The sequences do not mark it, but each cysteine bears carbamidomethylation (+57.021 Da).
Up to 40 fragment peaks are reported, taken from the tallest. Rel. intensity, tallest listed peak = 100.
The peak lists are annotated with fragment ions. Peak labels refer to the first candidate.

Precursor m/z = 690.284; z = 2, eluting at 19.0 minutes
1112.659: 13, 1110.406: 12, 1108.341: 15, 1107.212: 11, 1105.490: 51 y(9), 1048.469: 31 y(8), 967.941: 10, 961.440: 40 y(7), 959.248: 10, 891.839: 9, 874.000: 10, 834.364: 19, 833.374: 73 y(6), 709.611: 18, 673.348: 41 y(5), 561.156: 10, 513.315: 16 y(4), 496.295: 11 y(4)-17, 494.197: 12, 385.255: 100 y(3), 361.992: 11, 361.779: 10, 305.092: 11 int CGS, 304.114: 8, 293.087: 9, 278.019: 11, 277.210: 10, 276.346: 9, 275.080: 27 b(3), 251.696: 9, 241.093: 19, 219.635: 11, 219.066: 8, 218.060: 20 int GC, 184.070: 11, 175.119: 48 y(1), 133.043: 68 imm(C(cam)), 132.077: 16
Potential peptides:
* GGCGSQCCQPIR (prob. 0.99)
Mods: only the fixed ones
Backbone bonds with an ion: 8 of 11
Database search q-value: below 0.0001
Neutral mass: 1378.553 Da
Order taken from the database: G1-C3, P10-I11

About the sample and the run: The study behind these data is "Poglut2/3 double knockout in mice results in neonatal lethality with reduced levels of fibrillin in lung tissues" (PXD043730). Sample organism: Mus musculus. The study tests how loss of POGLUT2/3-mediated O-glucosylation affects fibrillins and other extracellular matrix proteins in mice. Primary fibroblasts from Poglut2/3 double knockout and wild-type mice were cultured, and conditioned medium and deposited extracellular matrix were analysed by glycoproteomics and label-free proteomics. Digestion: trypsin. Instrument used: Q Exactive. Fragmentation used: HCD.